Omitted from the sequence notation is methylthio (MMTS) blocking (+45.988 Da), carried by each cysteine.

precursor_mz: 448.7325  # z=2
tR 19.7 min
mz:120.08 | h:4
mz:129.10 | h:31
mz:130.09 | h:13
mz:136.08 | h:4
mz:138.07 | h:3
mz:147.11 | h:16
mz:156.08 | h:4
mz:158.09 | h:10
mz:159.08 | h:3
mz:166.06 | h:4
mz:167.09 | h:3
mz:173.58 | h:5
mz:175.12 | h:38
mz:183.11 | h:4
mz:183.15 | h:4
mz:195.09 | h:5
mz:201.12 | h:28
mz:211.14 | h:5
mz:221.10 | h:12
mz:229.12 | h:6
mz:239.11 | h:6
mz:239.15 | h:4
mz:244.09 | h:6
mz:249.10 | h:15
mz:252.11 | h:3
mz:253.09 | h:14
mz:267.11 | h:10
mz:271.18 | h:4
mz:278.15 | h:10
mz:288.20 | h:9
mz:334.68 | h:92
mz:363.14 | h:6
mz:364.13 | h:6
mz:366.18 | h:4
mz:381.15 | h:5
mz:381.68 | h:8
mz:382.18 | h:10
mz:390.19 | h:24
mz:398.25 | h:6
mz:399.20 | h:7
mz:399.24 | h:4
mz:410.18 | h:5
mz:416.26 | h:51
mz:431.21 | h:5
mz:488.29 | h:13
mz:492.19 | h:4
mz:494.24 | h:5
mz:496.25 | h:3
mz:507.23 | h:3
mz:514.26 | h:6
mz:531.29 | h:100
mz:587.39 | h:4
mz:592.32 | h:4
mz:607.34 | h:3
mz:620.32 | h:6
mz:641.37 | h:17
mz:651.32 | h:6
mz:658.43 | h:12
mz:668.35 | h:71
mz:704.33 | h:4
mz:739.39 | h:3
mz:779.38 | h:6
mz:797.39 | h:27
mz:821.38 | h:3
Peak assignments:
m/z 175.12: y1 +R
m/z 288.20: y2 +L
m/z 416.26: y3 +Q
m/z 531.29: y4 +D
m/z 668.35: y5 +H
m/z 334.68: y5(2+)
m/z 797.39: y6 +E
m/z 399.20: y6(2+)
m/z 229.12: b2 +VE
m/z 366.18: b3 +H
m/z 158.09: y1-NH3
m/z 271.18: y2-NH3
m/z 398.25: y3-H2O
m/z 514.26: y4-NH3
m/z 651.32: y5-NH3
m/z 779.38: y6-H2O
m/z 390.19: y6-H2O(2+)
m/z 201.12: a2
m/z 239.11: int(EH-CO)
m/z 244.09: int(DQ)
m/z 249.10: int(EH-H2O)
m/z 253.09: int(HD)
m/z 267.11: int(EH)
m/z 381.15: int(HDQ)
m/z 494.24: int(HDQL)
Top candidate: VEHDQLR
Conf.: confident, 99%
Molecular formula: C37H61N13O13
Backbone bonds with an ion: 6 of 6
Protein: Antigen peptide transporter 2 (Tap2, P36371)
Organism: Mus musculus
Neutral mass: 895.450 Da
Residues whose order the peaks leave open: none

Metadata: The material is from Mus musculus. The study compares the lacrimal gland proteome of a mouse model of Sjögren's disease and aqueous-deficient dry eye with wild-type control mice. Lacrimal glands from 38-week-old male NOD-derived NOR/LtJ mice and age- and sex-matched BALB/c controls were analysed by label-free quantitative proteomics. The sample: material: lacrimal gland; strain: NOR/LtJ (NOD-derived); health: Sjögren's disease model (dry eye); time: 38 weeks of age; extract: urea lysate, S-Trap tryptic digest. The proteins underwent trypsin digestion. Instrument: Orbitrap Fusion ETD; fragmentation: HCD.